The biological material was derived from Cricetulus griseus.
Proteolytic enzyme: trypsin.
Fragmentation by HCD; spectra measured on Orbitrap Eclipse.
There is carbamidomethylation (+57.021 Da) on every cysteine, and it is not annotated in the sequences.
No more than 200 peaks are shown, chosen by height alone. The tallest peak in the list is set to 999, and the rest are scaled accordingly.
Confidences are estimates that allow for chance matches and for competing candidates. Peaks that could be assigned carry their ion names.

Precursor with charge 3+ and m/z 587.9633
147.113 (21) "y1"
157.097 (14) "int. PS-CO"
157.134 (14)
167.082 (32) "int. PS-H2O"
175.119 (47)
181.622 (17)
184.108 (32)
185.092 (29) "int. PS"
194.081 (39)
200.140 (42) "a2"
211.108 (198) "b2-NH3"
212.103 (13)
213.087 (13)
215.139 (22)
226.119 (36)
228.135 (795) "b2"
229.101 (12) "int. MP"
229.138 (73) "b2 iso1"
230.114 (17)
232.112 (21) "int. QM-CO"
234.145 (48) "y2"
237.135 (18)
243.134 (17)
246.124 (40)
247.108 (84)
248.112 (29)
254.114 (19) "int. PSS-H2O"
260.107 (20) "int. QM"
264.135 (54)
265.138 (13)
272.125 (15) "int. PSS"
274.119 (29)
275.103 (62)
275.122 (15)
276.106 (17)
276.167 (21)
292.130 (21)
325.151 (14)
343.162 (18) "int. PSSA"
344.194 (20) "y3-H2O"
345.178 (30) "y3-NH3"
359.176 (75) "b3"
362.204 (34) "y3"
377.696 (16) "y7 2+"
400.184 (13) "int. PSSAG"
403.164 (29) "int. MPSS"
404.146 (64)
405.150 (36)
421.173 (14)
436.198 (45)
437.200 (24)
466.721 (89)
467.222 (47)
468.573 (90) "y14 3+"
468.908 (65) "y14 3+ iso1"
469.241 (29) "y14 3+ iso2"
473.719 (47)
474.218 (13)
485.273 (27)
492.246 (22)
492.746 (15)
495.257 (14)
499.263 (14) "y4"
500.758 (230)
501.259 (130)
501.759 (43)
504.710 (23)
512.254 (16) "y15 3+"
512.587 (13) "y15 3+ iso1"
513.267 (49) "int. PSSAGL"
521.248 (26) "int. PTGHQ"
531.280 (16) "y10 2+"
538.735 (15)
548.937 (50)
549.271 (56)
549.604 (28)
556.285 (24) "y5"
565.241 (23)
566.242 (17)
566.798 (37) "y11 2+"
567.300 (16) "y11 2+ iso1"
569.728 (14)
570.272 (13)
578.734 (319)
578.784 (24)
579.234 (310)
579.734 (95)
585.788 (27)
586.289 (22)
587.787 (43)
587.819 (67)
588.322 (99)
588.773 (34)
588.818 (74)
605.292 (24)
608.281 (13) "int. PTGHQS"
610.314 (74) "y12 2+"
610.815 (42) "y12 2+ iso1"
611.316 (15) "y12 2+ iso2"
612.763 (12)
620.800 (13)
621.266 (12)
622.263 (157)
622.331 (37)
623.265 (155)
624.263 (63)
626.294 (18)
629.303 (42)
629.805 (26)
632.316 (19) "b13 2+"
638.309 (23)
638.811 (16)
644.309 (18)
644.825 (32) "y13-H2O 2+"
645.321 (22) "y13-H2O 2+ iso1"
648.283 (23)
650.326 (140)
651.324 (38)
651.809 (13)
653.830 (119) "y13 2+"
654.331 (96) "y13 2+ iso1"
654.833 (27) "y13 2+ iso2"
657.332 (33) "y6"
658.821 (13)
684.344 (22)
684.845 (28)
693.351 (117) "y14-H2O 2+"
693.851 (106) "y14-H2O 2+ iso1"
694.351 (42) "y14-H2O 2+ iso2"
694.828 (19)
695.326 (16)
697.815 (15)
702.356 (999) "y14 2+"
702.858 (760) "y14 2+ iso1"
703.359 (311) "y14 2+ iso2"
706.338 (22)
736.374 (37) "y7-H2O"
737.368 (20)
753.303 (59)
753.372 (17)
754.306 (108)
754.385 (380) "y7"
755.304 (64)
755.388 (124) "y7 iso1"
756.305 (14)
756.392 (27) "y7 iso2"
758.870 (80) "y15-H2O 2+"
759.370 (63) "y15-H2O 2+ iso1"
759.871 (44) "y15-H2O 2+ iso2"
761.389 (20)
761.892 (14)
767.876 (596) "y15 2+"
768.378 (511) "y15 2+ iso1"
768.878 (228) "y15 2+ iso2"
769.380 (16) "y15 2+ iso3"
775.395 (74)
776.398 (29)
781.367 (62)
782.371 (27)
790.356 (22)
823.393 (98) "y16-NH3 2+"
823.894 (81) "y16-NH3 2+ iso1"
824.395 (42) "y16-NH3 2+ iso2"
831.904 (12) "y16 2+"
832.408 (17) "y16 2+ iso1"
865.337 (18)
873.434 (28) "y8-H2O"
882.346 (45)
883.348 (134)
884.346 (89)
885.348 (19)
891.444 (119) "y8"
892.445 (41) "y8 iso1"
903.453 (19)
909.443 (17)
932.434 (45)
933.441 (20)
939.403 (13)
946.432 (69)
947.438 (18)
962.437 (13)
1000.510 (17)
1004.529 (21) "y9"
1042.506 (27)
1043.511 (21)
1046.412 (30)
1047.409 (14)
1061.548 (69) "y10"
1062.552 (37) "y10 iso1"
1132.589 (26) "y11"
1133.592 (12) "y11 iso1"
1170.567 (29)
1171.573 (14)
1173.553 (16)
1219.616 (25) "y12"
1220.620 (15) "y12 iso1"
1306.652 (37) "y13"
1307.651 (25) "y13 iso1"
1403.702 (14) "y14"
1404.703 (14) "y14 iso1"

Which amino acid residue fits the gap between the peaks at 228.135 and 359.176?
Gap 131.041: methionine (M), residue mass 131.040.

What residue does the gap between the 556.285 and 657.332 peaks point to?
The match is threonine (T): gap 101.047, residue mass 101.048.

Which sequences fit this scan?
VQMPSSAGLHPTGHQSK
Est. probability: 0.99
Probably mixed in: QYEMGECTR [z=2] - 175.119 [y1]; 276.167 [y2]; 292.130 [b2]; 421.173 [b3]; 436.198 [y3]; 565.241 [y4]; 622.263 [y5]; 753.303 [y6]; 882.346 [y7]